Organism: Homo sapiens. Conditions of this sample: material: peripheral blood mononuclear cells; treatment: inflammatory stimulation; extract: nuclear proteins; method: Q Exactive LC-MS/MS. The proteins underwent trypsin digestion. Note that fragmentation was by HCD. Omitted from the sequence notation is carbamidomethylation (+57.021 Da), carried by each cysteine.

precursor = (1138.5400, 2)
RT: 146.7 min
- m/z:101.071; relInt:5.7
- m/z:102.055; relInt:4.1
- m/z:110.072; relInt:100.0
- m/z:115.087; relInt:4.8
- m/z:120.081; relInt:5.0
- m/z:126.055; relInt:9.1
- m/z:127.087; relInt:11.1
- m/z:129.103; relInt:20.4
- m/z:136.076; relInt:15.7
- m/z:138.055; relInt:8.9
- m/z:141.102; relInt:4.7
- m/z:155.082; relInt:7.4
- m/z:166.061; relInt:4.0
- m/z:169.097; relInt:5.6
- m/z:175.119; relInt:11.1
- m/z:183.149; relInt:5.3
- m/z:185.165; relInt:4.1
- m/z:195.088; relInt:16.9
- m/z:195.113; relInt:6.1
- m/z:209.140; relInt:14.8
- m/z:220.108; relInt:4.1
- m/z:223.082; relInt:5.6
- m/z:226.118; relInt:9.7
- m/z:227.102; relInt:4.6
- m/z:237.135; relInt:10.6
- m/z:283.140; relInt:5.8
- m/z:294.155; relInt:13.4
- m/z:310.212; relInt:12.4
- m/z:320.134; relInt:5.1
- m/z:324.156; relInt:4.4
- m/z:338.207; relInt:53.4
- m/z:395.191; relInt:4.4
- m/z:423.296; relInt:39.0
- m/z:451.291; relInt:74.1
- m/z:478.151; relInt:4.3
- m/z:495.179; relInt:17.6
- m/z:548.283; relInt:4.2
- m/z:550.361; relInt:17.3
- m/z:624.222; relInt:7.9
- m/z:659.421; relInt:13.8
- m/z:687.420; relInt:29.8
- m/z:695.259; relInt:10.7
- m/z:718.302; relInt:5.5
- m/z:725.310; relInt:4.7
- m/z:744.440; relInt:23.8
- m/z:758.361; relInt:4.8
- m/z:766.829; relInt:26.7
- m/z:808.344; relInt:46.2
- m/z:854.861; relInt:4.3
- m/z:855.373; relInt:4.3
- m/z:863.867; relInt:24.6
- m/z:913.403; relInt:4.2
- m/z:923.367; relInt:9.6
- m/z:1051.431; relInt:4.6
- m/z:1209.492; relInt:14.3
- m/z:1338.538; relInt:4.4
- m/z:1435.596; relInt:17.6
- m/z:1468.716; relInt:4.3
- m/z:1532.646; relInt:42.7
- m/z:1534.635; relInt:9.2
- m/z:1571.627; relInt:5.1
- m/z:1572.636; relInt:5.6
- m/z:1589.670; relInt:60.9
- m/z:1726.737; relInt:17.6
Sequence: (-17.03)-QLIIVHGPPEASQDLAECCR - 0.99
Molecular formula: C96H154N28O32S2; Explained intensity: 84%; Cleavages seen: 15 of 19; Protein: Cleavage and polyadenylation specificity factor subunit 2 (CPSF2, Q9P2I0); Location: 560-579; Species: Homo sapiens; Measured neutral mass: 2275.065 Da
Labelled peaks:
101.071 → Imm-Q
102.055 → Imm-E
110.072 → Imm-H
127.087 → internal GP-CO
155.082 → internal GP
175.119 → y1
195.088 → internal HG
195.113 → internal PP
209.140 → internal VH-CO
227.102 → internal PE
237.135 → internal VH
294.155 → internal VHG
310.212 → a3
324.156 → internal PPE
338.207 → b3
395.191 → internal PPEA
423.296 → a4
451.291 → b4
478.151 → y3-NH3
495.179 → y3
550.361 → b5
624.222 → y4
659.421 → a6
687.420 → b6
695.259 → y5
718.302 → y12^2
744.440 → b7
766.829 → y13^2
808.344 → y6
854.861 → y15-H2O^2
863.867 → y15^2
913.403 → y16^2
923.367 → y7
1051.431 → y8
1209.492 → y10
1338.538 → y11
1435.596 → y12
1532.646 → y13
1572.636 → y14-NH3
1589.670 → y14
1726.737 → y15